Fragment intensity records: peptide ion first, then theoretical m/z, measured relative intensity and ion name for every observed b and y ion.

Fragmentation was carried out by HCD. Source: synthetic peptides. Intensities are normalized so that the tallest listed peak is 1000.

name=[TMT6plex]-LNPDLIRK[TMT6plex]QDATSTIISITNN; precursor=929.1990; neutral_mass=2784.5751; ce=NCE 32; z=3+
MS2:
826.498 = 1000 b10^2+ / 348.151 = 577 y3 / 1119.665 = 519 b16^2+ / 247.104 = 500 y2 /
1063.123 = 500 b15^2+ / 669.377 = 404 b4 / 1163.181 = 385 b17^2+ / 1006.581 = 346 b14^2+ /
343.254 = 192 b1 / 457.297 = 173 b2 / 133.061 = 154 y1 / 1219.723 = 115 b18^2+ /
461.235 = 96 y4 / 548.267 = 96 y5 / 1270.247 = 96 b19^2+ / 912.541 = 77 b12^2+ /
1059.110 = 77 y17^2+ / 862.017 = 58 b11^2+ / 956.057 = 58 b13^2+ / 526.327 = 38 b7^2+ /
661.352 = 38 y6 / 768.985 = 38 b9^2+ / 782.461 = 19 b5 / 895.545 = 19 b6

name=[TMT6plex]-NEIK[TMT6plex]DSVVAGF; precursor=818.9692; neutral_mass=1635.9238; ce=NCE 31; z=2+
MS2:
672.400 = 1000 b8^2+ / 707.919 = 690 b9^2+ / 622.866 = 680 b7^2+ / 529.816 = 510 b5^2+ /
736.430 = 340 b10^2+ / 573.332 = 290 b6^2+ / 473.256 = 70 b2 / 1051.599 = 50 y8 /
1244.725 = 50 b7 / 586.340 = 40 b3 / 1058.625 = 40 b5 / 1164.683 = 40 y9 /
223.108 = 30 y2 / 344.213 = 30 b1 / 1145.657 = 30 b6 / 166.086 = 20 y1 /
1293.725 = 20 y10 / 1343.793 = 20 b8 / 294.145 = 10 y3 / 943.598 = 10 b4

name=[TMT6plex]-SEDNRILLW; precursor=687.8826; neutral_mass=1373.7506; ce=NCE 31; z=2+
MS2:
561.272 = 1000 b3 / 585.838 = 600 b8^2+ / 529.296 = 370 b7^2+ / 416.212 = 260 b5^2+ /
205.097 = 130 y1 / 318.181 = 120 y2 / 472.754 = 100 b6^2+ / 446.245 = 80 b2 /
317.202 = 60 b1 / 929.520 = 50 y7 / 1058.563 = 50 y8 / 675.315 = 40 b4 /
1057.584 = 30 b7 / 1170.668 = 30 b8 / 700.450 = 20 y5 / 831.416 = 10 b5

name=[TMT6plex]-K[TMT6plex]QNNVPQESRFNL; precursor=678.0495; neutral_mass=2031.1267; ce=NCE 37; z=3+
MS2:
472.290 = 1000 b4^2+ / 990.500 = 360 y8 / 521.824 = 340 b5^2+ / 415.268 = 200 b3^2+ /
636.346 = 140 y5 / 943.573 = 70 b4 / 358.247 = 60 b2^2+ / 294.218 = 50 b1^2+ /
634.380 = 50 b7^2+ / 698.901 = 50 b8^2+ / 765.389 = 50 y6 / 495.754 = 40 y8^2+ /
893.448 = 40 y7 / 1042.641 = 40 b5 / 587.428 = 30 b1 / 742.417 = 30 b9^2+ /
1089.569 = 30 y9 / 829.530 = 20 b3 / 1203.612 = 20 y10 / 132.102 = 10 y1 /
246.145 = 10 y2 / 549.314 = 10 y4 / 570.351 = 10 b6^2+